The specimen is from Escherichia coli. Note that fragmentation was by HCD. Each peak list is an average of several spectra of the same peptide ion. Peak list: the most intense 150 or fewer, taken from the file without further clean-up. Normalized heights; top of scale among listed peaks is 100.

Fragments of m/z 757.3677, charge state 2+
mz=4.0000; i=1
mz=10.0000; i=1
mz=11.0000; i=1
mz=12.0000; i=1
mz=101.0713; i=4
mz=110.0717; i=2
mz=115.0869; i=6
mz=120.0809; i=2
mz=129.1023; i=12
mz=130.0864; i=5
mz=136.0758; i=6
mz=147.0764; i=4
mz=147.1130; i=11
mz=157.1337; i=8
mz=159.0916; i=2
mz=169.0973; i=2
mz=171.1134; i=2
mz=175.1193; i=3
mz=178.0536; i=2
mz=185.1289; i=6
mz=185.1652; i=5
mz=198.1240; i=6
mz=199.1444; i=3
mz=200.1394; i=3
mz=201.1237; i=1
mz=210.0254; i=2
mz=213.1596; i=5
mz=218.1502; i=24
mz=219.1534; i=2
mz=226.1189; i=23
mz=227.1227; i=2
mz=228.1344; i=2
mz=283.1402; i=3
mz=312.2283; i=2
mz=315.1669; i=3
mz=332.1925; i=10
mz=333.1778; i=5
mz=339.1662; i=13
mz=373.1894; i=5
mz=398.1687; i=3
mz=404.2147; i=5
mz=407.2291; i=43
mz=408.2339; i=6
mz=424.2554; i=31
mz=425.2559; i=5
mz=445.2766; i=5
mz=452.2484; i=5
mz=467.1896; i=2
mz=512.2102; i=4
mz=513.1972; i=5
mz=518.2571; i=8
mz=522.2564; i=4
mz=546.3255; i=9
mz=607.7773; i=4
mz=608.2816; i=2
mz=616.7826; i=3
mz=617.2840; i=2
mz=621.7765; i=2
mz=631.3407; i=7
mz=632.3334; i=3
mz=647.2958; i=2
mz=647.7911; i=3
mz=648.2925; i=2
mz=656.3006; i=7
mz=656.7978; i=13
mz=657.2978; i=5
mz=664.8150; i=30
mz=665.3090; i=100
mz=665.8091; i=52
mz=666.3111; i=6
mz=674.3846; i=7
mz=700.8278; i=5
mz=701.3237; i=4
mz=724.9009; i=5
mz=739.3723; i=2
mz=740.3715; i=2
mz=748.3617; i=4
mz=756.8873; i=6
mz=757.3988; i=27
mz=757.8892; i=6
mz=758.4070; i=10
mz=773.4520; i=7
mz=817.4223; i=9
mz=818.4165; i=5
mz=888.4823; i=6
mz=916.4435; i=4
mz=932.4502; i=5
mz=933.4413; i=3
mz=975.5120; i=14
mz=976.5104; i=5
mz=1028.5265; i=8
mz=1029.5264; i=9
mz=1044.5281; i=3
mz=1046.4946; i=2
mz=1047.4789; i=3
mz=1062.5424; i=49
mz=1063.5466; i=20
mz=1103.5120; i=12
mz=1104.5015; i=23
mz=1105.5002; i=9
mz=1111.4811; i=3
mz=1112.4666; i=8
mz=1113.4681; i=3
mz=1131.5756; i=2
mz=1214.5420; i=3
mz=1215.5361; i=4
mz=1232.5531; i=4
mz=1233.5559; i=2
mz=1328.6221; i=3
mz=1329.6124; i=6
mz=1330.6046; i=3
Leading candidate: LAPQGN[+0.9840]DWLNADAK
Posterior probability: 0.99
Chemical formula: C66H100N18O23
Theoretical neutral mass: 1512.7209 Da
Intensity explained: 46%
Cleavages seen: 13 of 13
Stretches of unproven order: none
Fragment assignments:
* 101.0713 = imm Q
* 129.1023 = y1-H2O
* 130.0864 = y1-NH3
* 147.1130 = y1
* 157.1337 = a2
* 159.0916 = imm W
* 185.1289 = b2
* 200.1394 = y2-H2O
* 201.1237 = y2-NH3
* 218.1502 = y2
* 219.1534 = y2 M+1
* 283.1402 = internal PQG
* 315.1669 = y3-H2O
* 333.1778 = y3
* 398.1687 = internal PQGN[+0.9840]
* 404.2147 = y4
* 513.1972 = internal PQGN[+0.9840]D
* 518.2571 = y5
* 607.7773 = y11-H2O^2+
* 608.2816 = y11-H2O^2+ M+1
* 616.7826 = y11^2+
* 617.2840 = y11^2+ M+1
* 631.3407 = y6
* 632.3334 = y6 M+1
* 656.3006 = y12-H2O^2+
* 656.7978 = y12-NH3^2+
* 657.2978 = y12-NH3^2+ M+1
* 665.3090 = y12^2+
* 665.8091 = y12^2+ M+1
* 666.3111 = y12^2+ M+2
* 700.8278 = y13^2+
* 701.3237 = y13^2+ M+1
* 748.3617 = precursor-H2O^2+
* 817.4223 = y7
* 818.4165 = y7 M+1
* 932.4502 = y8
* 933.4413 = y8 M+1
* 1047.4789 = y9
* 1104.5015 = y10
* 1105.5002 = y10 M+1
* 1214.5420 = y11-H2O
* 1215.5361 = y11-NH3
* 1232.5531 = y11
* 1233.5559 = y11 M+1
* 1329.6124 = y12
* 1330.6046 = y12 M+1